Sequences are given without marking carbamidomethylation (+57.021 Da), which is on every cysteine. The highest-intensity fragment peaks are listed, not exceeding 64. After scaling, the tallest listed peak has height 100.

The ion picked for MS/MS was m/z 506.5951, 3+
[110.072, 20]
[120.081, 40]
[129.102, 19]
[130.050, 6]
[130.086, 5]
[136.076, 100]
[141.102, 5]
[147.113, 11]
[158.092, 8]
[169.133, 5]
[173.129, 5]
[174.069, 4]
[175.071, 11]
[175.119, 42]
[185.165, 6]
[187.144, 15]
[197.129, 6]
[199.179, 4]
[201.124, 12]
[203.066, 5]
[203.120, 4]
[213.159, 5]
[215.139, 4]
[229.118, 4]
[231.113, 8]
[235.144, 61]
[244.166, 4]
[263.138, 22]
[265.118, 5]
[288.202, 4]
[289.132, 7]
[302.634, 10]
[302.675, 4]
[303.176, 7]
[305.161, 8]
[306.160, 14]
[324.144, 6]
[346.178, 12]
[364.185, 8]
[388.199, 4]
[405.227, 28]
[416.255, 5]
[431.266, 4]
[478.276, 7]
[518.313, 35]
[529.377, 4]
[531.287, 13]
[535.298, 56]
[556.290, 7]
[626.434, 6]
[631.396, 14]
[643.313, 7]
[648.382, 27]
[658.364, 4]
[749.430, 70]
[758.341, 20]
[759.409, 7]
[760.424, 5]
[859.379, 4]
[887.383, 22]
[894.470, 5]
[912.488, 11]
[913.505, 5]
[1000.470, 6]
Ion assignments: y1 = 175.119; y2 = 306.160; y3 = 405.227; y3^2+ = 203.120; y4 = 518.313; y5 = 631.396; y11^2+ = 658.364; b2 = 203.066; b6 = 643.313; b7 = 758.341; b8 = 887.383; b9 = 1000.470; y1-NH3 = 158.092; y2-NH3 = 289.132; y3-NH3 = 388.199; a2 = 175.071
Possible sequences:
* DSGRLNDELLVMR, very strong, 99%
Modifications: none | Theoretical neutral mass: 1516.7668 Da | Mass error: -2.2 ppm | Intensity explained: 26% | Organism: Echinococcus multilocularis | Residues whose order the peaks leave open: D1-S2, G3-N6
Likely also present: VYTIGGVFR, charge 2, m/z 506.29; its peaks: b2 = 263.138; b3 = 364.185; y4 = 478.276; y5 = 535.298; y6 = 648.382; y7 = 749.430; y8 = 912.488

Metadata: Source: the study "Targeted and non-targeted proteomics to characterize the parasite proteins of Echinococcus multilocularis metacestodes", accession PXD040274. Material from Echinococcus multilocularis was analysed. Sample conditions: material: metacestode vesicle tissue; method: nanoLC C18, Q Exactive, data-dependent label-free. Digest: trypsin. Ion dissociation was performed by HCD.